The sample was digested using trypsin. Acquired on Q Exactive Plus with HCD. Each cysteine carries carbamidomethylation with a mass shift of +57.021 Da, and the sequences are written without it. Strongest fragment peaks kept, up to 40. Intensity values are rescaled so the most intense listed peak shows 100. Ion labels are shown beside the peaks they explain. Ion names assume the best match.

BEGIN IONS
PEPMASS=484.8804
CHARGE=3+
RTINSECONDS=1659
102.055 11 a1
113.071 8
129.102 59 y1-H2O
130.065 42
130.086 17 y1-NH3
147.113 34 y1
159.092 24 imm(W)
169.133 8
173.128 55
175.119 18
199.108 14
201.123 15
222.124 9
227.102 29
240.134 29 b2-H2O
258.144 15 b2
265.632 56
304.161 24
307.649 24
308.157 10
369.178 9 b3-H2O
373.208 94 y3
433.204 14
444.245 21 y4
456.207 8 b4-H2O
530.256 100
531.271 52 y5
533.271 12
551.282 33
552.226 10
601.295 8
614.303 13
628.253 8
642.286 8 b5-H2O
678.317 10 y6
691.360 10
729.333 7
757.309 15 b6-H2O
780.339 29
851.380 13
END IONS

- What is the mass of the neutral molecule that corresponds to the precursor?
  That works out to 1451.619 Da: (m/z − 1.00728) × 3.

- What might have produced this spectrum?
  EKESWDM(ox)SAPEK
P(correct): 0.99
Could also be: nothing close

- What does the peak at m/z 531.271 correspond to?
  The peak at m/z 531.271 belongs to y5, i.e. the last 5 residues (SAPEK), charge 1+.

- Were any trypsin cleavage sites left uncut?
  Missed after K2; count 1.

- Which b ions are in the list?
  b2.